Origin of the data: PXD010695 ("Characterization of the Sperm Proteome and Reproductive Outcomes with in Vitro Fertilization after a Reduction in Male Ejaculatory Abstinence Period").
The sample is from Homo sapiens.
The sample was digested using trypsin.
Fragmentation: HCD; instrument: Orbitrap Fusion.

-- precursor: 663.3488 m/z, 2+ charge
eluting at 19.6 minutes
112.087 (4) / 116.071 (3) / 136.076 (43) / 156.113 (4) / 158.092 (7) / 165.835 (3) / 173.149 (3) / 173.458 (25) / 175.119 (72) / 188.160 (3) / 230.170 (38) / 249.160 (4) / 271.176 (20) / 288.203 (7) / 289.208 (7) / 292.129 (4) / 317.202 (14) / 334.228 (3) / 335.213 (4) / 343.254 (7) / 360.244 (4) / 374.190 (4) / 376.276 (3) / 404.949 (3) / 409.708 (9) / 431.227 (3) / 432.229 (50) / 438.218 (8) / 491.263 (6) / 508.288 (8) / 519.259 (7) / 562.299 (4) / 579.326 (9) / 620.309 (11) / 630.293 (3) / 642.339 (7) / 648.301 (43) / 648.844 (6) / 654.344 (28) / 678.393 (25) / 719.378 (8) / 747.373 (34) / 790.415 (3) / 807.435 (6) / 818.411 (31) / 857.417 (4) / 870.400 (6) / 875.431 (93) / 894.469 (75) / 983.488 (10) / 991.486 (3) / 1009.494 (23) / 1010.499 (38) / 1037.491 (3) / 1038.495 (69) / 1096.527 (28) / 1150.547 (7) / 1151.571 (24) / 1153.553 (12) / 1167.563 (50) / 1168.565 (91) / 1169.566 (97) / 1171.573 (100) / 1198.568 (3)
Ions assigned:
y1 +R: 175.12
y2 +I: 288.20
y4 +GY: 508.29
y5 +A: 579.33
y6 +V: 678.39
y7 +E: 807.44
y8 +S: 894.47
y9 +D: 1009.49
b1 +[+229.1629]-S: 317.20
b2 +D: 432.23
b3 +S: 519.26
b4 +E: 648.30
b5 +V: 747.37
b6 +A: 818.41
b7 +G: 875.43
b8 +Y: 1038.50
b9 +I: 1151.57
y1-NH3: 158.09
y2-NH3: 271.18
y5-NH3: 562.30
y7-NH3: 790.42
y9-H2O: 991.49
b4-H2O: 630.29
b7-H2O: 857.42
a1: 289.21
a3: 491.26
a4: 620.31
a5: 719.38
a8: 1010.50
precursor-H2O++: 654.34
AGY internal: 292.13
R-NH3 immonium: 112.09
Y immonium: 136.08
intact tag: 230.17
Candidate: [+229.1629]-SDSEVAGYIR (99%)
Modifications: a TMT 6/10/11-plex tag on the N-terminus | Molecular formula: C54[13C]4H93N14[15N]O20 | Error: +0.3 ppm | Explained intensity: 62% | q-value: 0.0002 | From protein: Probable serine carboxypeptidase CPVL (CPVL, Q9H3G5) | Position in protein: 424-433 | Organism: Homo sapiens